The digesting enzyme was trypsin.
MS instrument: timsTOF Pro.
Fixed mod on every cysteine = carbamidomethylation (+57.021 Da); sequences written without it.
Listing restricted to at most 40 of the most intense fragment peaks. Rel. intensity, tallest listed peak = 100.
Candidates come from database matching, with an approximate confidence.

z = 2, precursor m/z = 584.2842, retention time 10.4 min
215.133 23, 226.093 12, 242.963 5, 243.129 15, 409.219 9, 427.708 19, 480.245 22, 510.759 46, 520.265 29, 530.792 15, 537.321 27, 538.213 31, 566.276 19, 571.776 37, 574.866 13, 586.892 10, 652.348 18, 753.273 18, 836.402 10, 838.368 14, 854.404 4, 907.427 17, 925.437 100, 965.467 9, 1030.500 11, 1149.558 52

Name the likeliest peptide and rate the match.
* ELASDDKAYR [0.99]

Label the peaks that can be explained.
925.44 -> y8 | 510.76 -> y9-H2O^2 | 537.32 -> y4 | 427.71 -> y7^2 | 652.35 -> y5 | 907.43 -> y8-H2O | 836.40 -> y7-H2O | 409.22 -> y3 | 854.40 -> y7